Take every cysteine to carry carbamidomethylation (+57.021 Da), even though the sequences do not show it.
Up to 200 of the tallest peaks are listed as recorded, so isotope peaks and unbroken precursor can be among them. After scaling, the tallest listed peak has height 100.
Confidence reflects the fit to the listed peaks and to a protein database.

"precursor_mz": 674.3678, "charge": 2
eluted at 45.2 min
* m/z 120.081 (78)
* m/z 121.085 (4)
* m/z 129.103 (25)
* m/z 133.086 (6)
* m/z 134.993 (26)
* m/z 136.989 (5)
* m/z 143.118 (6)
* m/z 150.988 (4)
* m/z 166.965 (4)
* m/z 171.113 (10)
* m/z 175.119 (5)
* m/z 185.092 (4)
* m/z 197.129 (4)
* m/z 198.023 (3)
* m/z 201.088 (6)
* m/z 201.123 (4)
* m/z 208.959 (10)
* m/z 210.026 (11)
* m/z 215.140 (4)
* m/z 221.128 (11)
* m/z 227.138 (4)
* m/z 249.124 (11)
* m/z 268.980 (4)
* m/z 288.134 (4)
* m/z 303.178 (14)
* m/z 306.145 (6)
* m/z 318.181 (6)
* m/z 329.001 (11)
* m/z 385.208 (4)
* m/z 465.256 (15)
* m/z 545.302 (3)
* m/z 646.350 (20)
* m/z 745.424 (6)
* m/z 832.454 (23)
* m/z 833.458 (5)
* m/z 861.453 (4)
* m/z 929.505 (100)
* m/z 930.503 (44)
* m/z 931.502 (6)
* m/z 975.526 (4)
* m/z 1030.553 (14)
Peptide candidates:
#1 LGFTPSVTIEQR [99%]
Formula: C60H98N16O19
Calculated mass: 1346.7194 Da
Bonds covered: 9 of 11
Protein match: Transformation/transcription domain-associated protein (Trrap, Q80YV3)
Location: 692-703
Precursor neutral mass: 1346.721 Da
Order taken from the database: L1-G2, I9-E10
Fragment assignments: [(175.119, "y1"), (303.178, "y2"), (545.302, "y4"), (646.350, "y5"), (745.424, "y6"), (832.454, "y7"), (929.505, "y8"), (465.256, "y8++"), (1030.553, "y9"), (171.113, "b2"), (318.181, "b3"), (143.118, "a2"), (185.092, "internal PS"), (197.129, "internal TI-H2O"), (201.123, "internal VT"), (215.140, "internal TI"), (221.128, "internal FT-CO"), (249.124, "internal FT"), (288.134, "internal GFT-H2O"), (306.145, "internal GFT"), (385.208, "internal TPSV"), (120.081, "immonium F"), (121.085, "immonium F M+1"), (833.458, "y7 M+1"), (930.503, "y8 M+1"), (931.502, "y8 M+2")]

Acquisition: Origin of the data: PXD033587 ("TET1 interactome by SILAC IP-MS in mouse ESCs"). Biological source: Mus musculus. Protein cleavage by trypsin. Spectra were acquired by HCD fragmentation; the instrument was LTQ Orbitrap Velos.